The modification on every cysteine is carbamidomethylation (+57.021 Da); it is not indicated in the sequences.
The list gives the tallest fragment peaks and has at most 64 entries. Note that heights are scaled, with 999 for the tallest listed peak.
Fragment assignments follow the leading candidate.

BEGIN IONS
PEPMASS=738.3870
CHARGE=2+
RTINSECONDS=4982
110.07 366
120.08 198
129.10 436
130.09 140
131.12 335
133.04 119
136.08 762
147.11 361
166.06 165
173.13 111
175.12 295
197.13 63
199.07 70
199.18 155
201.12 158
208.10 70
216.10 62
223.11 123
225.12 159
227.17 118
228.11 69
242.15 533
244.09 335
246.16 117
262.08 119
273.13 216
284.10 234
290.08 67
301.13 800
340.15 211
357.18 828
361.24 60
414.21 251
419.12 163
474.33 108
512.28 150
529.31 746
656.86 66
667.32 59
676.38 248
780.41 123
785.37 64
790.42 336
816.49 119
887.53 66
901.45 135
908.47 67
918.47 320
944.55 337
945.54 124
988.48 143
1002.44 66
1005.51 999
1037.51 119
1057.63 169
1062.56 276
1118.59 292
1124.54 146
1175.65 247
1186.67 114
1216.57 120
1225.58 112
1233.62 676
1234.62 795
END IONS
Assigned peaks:
147.11: y1 +K
361.24: y3 +TI
474.33: y4 +L
1062.56: y10
1175.65: y11 +L
656.86: y12^2 +H
301.13: b2 +YH
414.21: b3 +L
1002.44: b9
1216.57: b11 +LT
129.10: y1-18
130.09: y1-17
273.13: a2
110.07: Imm-H
136.08: Imm-Y
Proposed peptide: YHLSDDGTILTIK
Reliability: fairly confident, 95%
Modifications: none
Chemical formula: C66H106N16O22
Calculated mass: 1474.7668 Da
Mass error: -5.0 ppm
Share of listed intensity explained: 27%
Bond coverage: 7 of 12
From protein: Ig-like domain-containing protein (MEDL_46738, A0A8S3TW36)
Taxon: Mytilus edulis
Measured neutral mass: 1474.759 Da
Probably mixed in: LQDISQNFPSVAR (2+, m/z 737.89): y1 175.12, b2 242.15, y2 246.16, b3 357.18, y5 529.31, y6 676.38, y7 790.42, y8 918.47, y9 1005.51, y10 1118.59, y11 1233.62

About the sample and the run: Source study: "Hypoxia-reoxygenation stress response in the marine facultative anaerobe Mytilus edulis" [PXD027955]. The sample under study is from Mytilus edulis. Recorded for this sample: material: digestive gland mitochondria; extract: phosphoprotein enrichment; treatment: hypoxia-reoxygenation (10 min anoxia, 15 min reoxygenation). Cleaved with trypsin. Instrument | Q Exactive.